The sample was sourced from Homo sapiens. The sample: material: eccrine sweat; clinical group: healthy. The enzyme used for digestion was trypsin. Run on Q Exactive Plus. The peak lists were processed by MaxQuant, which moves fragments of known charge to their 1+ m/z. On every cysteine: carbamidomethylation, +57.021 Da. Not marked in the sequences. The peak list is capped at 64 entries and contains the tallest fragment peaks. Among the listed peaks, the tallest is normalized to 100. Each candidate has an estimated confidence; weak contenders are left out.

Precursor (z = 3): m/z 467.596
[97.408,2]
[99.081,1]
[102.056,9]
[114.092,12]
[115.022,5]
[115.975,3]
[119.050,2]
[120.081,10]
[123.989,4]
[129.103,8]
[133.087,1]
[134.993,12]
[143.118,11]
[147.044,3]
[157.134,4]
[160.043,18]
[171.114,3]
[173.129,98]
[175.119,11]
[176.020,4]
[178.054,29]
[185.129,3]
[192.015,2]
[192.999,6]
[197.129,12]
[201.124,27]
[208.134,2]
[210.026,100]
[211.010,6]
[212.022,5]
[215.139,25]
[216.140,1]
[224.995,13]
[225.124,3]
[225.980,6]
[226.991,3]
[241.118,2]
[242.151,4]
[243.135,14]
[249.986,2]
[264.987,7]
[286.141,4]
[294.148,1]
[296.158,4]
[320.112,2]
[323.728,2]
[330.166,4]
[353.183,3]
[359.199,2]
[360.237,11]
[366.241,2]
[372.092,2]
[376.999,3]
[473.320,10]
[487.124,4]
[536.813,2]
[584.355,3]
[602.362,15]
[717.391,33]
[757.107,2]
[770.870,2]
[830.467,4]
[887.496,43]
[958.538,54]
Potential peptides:
* SLELAGLDEIGKR [0.99]
Elemental formula: C60H105N17O21; Monoisotopic mass: 1399.7671 Da; Explained intensity: 56%; Cleavages seen: 10 of 12; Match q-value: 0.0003; Source protein: Renin receptor (ATP6AP2, O75787); Residues: 213-225; Organism: Homo sapiens; Precursor neutral mass: 1399.766 Da; Specificity: one end was not made by the enzyme
Peak labels:
- 173.129: a2
- 958.538: y9
- 887.496: y8
- 717.391: y6
- 201.124: b2
- 215.139: int LE-28
- 602.362: y5
- 243.135: int LE
- 360.237: y3
- 143.118: int GL-28
- 175.119: y1
- 473.320: y4
- 102.056: immonium E
- 830.467: y7
- 242.151: int LAG
- 286.141: int GLD
- 330.166: b3
- 157.134: int LA-28
- 225.124: int LE-18
- 185.129: int LA
- 584.355: y5-18
- 171.114: int GL
- 359.199: y6(2+)